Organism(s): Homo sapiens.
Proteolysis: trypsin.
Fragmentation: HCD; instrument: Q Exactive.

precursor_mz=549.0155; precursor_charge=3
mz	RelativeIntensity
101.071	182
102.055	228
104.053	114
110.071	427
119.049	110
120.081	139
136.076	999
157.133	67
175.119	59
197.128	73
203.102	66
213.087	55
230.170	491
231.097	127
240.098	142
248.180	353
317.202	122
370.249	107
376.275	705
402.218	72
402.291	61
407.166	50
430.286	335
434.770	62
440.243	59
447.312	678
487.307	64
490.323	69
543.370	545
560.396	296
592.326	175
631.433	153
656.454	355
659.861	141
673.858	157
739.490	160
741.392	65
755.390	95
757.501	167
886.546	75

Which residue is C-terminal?
Lysine, i.e. K.

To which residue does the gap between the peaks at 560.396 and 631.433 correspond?
The observed gap, 71.037, agrees with the residue mass of alanine (A), 71.037.

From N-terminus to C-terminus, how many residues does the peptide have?
Residue count: 11.

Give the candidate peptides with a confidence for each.
1. [TMT6plex]-SILLTEQALAK[TMT6plex] (high)

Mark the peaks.
immonium Q 101.071
immonium E 102.055
int(TE-CO) 203.102
int(TE-H2O) 213.087
tag ion 230.170
int(TE) 231.097
b1 317.202
y1 376.275
a2 402.291
b2 430.286
y2 447.312
b3 543.370
y3 560.396
y4 631.433
b4 656.454
b5-H2O 739.490
b5 757.501
b6 886.546